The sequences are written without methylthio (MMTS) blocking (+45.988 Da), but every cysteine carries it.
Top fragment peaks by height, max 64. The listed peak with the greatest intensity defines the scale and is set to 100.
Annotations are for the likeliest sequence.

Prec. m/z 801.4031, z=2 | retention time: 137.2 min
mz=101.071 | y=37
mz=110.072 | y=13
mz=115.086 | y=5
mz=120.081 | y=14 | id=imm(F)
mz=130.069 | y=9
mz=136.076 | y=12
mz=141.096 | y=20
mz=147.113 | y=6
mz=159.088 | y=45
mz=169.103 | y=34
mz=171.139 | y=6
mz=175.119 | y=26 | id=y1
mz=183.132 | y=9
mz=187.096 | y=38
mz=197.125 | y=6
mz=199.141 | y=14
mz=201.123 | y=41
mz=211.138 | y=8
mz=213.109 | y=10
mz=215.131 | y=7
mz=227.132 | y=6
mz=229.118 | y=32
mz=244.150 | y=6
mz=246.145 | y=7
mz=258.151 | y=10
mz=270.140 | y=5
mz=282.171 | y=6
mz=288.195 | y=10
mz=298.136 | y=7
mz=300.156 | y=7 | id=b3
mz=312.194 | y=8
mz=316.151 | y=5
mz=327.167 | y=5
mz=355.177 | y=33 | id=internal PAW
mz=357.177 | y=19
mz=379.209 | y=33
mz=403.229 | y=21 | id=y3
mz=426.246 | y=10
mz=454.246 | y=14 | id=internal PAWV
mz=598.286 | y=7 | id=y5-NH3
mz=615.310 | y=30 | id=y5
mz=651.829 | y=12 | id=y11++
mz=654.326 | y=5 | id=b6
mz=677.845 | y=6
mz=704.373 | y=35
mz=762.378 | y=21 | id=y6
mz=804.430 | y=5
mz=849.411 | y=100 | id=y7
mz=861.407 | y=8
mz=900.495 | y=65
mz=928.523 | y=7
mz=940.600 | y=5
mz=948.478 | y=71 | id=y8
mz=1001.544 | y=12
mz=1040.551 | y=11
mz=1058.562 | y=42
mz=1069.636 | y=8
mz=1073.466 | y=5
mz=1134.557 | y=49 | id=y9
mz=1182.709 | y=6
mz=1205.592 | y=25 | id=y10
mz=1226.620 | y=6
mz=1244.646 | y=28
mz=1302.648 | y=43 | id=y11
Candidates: {"GELPAWVSFPDVER": "99%"}
Modifications: none; Elemental formula: C74H108N18O22; Intensity explained: 39%; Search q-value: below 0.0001; Observed mass: 1600.792 Da

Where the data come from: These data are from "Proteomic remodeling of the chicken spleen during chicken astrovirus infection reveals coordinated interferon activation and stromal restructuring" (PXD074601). The sample is from Gallus gallus. Recorded for this sample: strain: specific-pathogen-free White Leghorn; material: spleen; time: 4 days post-infection. Digestion: trypsin. Which instrument? Q Exactive.